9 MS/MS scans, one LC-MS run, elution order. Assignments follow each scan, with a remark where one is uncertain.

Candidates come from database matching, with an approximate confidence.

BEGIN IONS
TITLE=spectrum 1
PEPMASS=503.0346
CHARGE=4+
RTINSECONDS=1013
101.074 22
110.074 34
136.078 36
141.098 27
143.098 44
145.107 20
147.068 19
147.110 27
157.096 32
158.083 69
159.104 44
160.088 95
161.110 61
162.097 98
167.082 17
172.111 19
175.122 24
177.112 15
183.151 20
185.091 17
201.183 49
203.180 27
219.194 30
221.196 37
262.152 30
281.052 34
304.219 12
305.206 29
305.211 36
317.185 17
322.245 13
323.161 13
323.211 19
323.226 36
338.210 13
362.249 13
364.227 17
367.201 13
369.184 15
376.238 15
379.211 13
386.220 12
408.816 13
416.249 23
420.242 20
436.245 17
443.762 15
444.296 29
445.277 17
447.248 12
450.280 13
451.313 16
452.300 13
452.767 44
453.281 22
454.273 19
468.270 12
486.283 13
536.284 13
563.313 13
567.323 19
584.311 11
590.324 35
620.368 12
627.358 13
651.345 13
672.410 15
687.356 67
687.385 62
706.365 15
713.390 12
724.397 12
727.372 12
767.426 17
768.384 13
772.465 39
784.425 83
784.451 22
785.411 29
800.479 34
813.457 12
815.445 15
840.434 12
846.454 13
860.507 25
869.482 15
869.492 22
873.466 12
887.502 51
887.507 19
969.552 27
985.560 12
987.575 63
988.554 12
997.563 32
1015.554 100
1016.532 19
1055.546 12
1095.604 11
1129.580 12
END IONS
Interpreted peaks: 175.122 is y1 +R, 590.324 is y5, 687.385 is y6 +P, 784.425 is y7 +P, 672.410 is b3 +(itraq8)-RPN, 800.479 is b4 +Q, 887.502 is b5 +S, 1015.554 is b6 +Q, 869.492 is b5-18, 997.563 is b6-18, 1095.604 is b7-17, 305.211 is whole tag
Best candidate: (itraq8)-RPNQSQPLPPSSLQR, very strong
Chemical formula: C79[13C]7H145N28[15N]O26 | Mass error: -1.4 ppm | From protein: Nicastrin (NCSTN, A0ABI7WVA1)

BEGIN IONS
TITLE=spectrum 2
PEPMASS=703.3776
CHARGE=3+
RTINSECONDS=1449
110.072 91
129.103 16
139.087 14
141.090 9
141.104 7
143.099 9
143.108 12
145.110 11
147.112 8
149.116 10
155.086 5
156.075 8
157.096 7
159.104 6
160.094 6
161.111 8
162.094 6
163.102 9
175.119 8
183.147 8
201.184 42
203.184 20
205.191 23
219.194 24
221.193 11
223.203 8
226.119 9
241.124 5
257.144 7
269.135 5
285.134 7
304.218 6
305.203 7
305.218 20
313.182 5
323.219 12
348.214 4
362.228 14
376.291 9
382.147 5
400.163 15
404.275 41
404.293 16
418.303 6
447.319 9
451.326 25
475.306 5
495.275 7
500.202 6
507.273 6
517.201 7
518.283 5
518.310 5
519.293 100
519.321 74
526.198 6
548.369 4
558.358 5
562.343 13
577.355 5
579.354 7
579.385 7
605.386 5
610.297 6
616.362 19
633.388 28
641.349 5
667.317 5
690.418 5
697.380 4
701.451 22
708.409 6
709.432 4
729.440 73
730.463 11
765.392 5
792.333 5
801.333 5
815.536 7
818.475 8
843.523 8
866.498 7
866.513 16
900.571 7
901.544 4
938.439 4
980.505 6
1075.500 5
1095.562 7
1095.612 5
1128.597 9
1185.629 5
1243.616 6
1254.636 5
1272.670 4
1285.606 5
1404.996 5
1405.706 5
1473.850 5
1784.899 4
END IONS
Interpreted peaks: 451.326 is y1 +K(itraq8), 579.385 is y2 +Q, 708.409 is y3 +E, 1095.562 is y7, 404.275 is b1 +(itraq8)-V, 616.362 is b3 +DP, 729.440 is b4 +L, 866.498 is b5 +H, 1128.597 is b7 +FD, 1185.629 is b8 +G, 1272.670 is b9 +S, 765.392 is b11^2 +QE, 562.343 is y2-17, 690.418 is y3-18, 818.475 is y4-18, 1254.636 is b9-18, 376.291 is a1, 701.451 is a4, 697.380 is p-18^3, 400.163 is int HFD, 495.275 is int PLHF, 610.297 is int PLHFD, 667.317 is int PLHFDG, 110.072 is Imm-H
Best candidate: (itraq8)-VDPLHFDGSQEQK(itraq8), very strong
Chemical formula: C79[13C]14H146N24[15N]2O29 | Mass error: -2.4 ppm | From protein: Beta-hexosaminidase subunit beta (HEXB, P49614)

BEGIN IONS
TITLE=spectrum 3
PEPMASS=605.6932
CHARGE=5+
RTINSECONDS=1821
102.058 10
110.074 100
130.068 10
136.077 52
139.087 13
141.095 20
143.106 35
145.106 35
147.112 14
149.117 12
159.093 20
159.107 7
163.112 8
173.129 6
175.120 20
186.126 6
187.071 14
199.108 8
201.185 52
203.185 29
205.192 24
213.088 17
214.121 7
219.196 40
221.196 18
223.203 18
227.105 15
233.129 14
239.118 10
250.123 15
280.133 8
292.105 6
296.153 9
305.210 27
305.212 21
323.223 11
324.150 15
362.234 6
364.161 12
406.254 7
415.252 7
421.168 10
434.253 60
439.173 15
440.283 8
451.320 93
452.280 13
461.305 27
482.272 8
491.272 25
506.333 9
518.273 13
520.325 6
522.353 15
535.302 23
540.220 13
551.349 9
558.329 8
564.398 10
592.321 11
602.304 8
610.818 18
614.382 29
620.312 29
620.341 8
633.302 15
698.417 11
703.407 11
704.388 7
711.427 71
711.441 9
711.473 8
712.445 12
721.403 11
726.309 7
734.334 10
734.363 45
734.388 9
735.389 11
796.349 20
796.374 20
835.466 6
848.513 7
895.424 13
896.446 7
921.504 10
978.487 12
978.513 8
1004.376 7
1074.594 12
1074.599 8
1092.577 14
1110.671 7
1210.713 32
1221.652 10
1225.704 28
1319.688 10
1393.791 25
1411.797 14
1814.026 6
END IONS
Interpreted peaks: 451.320 is y1 +K(itraq8), 614.382 is y2 +Y, 711.441 is y3 +P, 1074.594 is y6 +PEH, 434.253 is b1 +(itraq8)-E, 491.272 is b2 +G, 620.312 is b3 +E, 734.363 is b4 +N, 602.304 is b3-18, 406.254 is a1, 592.321 is a3, 364.161 is int PEH, 439.173 is int HWD, 540.220 is int DWTH, 110.074 is Imm-H, 136.077 is Imm-Y, 159.093 is Imm-W, 305.212 is whole tag
Best candidate: (itraq8)-EGENVNYDWTHWDPEHPYK(itraq8), strong
Chemical formula: C124[13C]14H190N34[15N]2O41 | Mass error: -0.1 ppm | From protein: 1,4-alpha-glucan-branching enzyme (GBE1, Q6T308)

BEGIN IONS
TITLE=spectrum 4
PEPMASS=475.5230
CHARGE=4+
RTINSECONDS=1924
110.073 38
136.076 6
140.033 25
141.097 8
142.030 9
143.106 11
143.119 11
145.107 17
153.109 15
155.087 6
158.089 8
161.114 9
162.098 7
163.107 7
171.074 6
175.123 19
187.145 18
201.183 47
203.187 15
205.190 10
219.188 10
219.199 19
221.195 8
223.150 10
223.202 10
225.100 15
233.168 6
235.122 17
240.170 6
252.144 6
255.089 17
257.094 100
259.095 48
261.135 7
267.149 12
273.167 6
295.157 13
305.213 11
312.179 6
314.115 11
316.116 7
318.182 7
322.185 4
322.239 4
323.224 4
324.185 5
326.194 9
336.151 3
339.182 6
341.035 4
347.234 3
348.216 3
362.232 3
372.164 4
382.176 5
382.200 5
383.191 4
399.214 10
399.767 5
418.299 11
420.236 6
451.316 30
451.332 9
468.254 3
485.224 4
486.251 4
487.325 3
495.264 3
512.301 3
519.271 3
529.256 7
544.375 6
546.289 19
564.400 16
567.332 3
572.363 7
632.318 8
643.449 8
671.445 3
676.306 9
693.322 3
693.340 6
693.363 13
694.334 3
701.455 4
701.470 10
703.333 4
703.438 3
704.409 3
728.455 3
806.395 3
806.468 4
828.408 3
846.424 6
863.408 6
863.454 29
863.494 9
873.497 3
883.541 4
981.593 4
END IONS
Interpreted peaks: no ion series assigned
Best candidate: no confident match

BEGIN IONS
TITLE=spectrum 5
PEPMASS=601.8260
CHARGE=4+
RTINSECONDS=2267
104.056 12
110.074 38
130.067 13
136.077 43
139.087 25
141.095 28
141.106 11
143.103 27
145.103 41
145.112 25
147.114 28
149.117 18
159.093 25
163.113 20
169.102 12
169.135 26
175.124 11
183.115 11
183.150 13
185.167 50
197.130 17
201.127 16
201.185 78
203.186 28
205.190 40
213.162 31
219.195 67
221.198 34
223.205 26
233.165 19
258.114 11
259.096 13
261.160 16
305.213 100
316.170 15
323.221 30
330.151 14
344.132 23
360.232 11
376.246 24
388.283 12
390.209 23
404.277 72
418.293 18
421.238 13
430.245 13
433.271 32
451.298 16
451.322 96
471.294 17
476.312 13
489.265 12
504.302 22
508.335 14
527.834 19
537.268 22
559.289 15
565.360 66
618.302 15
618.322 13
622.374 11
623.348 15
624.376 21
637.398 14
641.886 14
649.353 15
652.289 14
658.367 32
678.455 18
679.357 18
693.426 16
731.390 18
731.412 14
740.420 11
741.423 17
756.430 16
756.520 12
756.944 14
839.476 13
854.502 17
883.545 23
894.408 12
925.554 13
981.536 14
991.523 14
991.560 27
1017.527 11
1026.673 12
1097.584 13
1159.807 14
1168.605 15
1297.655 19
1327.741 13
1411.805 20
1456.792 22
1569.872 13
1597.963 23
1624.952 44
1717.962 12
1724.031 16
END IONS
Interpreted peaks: no ion series assigned
Best candidate: unassigned

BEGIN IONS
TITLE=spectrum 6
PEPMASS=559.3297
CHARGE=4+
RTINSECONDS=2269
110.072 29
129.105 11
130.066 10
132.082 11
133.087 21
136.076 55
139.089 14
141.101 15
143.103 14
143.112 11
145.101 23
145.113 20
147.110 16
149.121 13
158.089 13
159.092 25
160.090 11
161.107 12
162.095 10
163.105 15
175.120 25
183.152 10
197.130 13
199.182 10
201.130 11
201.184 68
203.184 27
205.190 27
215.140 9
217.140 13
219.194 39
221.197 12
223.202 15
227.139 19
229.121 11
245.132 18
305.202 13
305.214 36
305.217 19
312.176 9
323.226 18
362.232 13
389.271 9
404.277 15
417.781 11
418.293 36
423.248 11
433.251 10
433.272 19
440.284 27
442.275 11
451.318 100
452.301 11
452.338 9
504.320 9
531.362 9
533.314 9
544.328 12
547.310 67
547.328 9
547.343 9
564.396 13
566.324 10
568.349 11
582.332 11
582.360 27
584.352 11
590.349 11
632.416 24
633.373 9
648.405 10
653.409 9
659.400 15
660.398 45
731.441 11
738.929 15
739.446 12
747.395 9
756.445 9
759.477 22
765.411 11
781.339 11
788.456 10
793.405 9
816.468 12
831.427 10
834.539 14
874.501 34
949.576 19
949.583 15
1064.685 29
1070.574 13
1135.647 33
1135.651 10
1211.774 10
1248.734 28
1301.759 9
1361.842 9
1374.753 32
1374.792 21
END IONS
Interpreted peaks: no ion series assigned
Best candidate: no reliable match

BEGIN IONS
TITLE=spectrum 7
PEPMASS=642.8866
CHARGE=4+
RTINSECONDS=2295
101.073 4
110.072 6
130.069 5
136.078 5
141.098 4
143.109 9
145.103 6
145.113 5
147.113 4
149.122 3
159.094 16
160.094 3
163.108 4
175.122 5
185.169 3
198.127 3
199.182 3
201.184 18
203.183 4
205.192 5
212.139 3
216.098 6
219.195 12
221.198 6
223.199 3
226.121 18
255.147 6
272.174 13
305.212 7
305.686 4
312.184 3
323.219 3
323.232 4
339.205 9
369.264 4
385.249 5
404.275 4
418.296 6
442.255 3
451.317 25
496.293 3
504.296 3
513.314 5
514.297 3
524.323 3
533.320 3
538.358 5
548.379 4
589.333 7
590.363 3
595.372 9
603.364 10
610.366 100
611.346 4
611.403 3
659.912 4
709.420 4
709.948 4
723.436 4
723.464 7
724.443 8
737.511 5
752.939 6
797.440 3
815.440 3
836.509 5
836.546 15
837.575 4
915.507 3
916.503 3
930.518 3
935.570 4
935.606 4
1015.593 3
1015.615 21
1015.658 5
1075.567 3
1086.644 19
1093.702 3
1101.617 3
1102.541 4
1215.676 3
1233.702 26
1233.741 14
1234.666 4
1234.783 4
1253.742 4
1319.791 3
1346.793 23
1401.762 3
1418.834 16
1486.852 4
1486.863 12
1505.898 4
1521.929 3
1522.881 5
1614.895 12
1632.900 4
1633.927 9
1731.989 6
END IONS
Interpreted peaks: 175.122 is y1 +R, 272.174 is y2 +P, 385.249 is y3 +I, 513.314 is y4 +Q, 610.366 is y5 +P, 305.686 is y5^2, 723.464 is y6 +L, 836.546 is y7 +L, 935.606 is y8 +V, 418.296 is b1 +(itraq8)-L, 1633.927 is b11, 255.147 is y2-17, 496.293 is y4-17, 1015.615 is y9-17, 339.205 is int LPQ, 369.264 is int VIR, 305.212 is whole tag
Best candidate: (itraq8)-LFIC(cam)SRSVIRPVLLPQIPR, very weak; else (itraq8)-LFIC(cam)SRSVIRPVLLQPIPR, very weak
These differ by one swap of neighbours.

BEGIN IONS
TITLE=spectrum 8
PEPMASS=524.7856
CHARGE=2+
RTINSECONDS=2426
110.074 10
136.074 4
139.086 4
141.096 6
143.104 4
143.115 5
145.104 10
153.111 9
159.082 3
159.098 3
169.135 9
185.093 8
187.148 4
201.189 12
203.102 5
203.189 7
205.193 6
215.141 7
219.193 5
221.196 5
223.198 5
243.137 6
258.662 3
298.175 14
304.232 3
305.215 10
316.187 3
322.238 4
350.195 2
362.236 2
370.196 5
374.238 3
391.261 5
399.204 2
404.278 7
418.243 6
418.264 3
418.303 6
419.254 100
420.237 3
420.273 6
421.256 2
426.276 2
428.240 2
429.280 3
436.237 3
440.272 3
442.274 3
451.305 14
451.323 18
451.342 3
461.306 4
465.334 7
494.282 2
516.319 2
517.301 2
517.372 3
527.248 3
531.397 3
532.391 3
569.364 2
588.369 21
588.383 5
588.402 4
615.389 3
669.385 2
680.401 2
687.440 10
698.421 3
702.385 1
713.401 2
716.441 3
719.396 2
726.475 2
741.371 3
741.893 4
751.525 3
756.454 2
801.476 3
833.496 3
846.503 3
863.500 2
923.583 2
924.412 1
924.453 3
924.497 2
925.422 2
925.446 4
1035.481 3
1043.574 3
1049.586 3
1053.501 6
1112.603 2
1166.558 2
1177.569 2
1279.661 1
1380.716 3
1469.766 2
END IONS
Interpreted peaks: no ion series assigned
Best candidate: no peptide assigned

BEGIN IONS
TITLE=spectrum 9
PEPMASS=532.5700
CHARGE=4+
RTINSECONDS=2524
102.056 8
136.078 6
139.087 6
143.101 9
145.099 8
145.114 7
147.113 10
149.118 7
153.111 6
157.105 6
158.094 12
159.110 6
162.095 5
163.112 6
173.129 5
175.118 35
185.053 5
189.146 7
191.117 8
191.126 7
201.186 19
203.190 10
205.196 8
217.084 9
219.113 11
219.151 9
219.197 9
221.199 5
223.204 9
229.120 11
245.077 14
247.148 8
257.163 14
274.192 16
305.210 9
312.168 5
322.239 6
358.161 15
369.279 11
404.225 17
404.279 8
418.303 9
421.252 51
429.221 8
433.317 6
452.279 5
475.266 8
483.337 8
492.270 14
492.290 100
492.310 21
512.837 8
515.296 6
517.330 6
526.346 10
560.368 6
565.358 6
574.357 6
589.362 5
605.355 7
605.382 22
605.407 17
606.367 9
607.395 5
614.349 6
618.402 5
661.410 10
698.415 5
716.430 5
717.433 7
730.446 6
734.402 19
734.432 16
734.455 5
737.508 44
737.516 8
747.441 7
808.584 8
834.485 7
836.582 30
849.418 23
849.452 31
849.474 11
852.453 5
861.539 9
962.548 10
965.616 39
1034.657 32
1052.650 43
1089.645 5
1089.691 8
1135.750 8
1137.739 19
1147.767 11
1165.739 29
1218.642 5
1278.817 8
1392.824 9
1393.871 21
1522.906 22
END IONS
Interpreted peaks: 175.118 is y1 +R, 274.192 is y2 +V, 421.252 is y3 +F, 492.290 is y4 +A, 605.382 is y5 +L, 734.432 is y6 +E, 849.452 is y7 +D, 962.548 is y8 +L, 737.516 is b1 +(itraq8)-K(itraq8), 836.582 is b2 +V, 965.616 is b3 +E, 1052.650 is b4 +S, 1165.739 is b5 +L, 1278.817 is b6 +L, 1393.871 is b7 +D, 1522.906 is b8 +E, 158.094 is y1-17, 257.163 is y2-17, 404.225 is y3-17, 475.266 is y4-17, 1034.657 is b4-18, 808.584 is a2, 191.117 is int AF-28, 217.084 is int ES, 219.113 is int AF, 229.120 is int VE, 245.077 is int DE, 358.161 is int LDE, 102.056 is Imm-E
Best candidate: (itraq8)-K(itraq8)VESLLDELAFVR, very strong
Chemical formula: C83[13C]14H163N23[15N]2O27 | Mass error: -2.4 ppm | From protein: IF rod domain-containing protein (INA, A0ABI7W069)

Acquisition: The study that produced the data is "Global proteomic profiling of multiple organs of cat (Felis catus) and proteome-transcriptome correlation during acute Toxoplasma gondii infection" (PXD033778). This one is from Felis catus. Cleaved with trypsin. Spectrometer: TripleTOF 5600.